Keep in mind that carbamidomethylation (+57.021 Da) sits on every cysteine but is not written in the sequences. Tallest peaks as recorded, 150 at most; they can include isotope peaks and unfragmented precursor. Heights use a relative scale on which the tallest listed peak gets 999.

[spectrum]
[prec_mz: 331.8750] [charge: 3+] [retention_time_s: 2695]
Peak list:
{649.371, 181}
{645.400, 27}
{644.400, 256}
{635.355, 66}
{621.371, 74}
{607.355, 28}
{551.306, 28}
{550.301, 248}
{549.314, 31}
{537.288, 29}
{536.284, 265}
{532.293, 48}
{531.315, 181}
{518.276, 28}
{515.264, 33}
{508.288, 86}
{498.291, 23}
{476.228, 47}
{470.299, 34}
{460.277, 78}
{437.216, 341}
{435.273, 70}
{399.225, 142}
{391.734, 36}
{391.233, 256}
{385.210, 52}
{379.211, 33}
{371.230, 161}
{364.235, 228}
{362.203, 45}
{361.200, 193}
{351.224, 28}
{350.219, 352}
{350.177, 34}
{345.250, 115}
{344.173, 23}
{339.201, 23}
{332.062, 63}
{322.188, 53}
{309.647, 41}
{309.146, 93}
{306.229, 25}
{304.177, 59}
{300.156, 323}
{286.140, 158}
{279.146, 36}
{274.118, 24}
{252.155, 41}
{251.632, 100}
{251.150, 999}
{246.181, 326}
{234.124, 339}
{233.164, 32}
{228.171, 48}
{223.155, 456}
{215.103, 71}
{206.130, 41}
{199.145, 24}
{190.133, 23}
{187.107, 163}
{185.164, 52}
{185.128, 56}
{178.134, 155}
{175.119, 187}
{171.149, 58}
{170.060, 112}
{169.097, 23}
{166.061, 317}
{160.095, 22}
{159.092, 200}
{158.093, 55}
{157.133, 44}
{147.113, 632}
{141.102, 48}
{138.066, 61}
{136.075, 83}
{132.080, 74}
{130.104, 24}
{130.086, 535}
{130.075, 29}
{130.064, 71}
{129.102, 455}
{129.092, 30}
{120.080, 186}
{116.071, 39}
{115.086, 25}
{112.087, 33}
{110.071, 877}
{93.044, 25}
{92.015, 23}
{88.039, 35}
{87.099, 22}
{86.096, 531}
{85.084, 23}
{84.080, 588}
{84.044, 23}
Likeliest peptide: VLHLADVVK (near certain)
Modified residues: none
Chemical formula: C46H80N12O12
Monoisotopic mass: 992.6019 Da
Cleavages seen: 7 of 8
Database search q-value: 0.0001
Measured neutral mass: 992.603 Da
Stretches of unproven order: V1-L2
Explained peaks: 84.080 is immonium K-NH3 | 85.084 is immonium K-NH3 M+1 | 86.096 is immonium L/I | 87.099 is immonium L/I M+1 | 88.039 is immonium D | 110.071 is immonium H | 129.102 is y1-H2O | 130.086 is y1-NH3 | 147.113 is y1 | 185.164 is a2 | 228.171 is y2-H2O | 246.181 is y2 | 286.140 is internal ADV | 300.156 is internal LAD | 322.188 is internal HLA | 345.250 is y3 | 350.219 is b3 | 351.224 is b3 M+1 | 364.235 is internal LHL | 385.210 is internal ADVV | 391.233 is y7^2 | 391.734 is y7^2 M+1 | 399.225 is internal LADV | 435.273 is internal LHLA | 437.216 is internal HLAD | 460.277 is y4 | 531.315 is y5 | 621.371 is a6 | 644.400 is y6 | 645.400 is y6 M+1 | 649.371 is b6

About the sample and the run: The sample material stems from Toxoplasma gondii ME49. The sample: strain: ME49; extract: in-gel tryptic digest. Proteins were subjected to digestion with trypsin. The instrument in this experiment was Orbitrap Eclipse.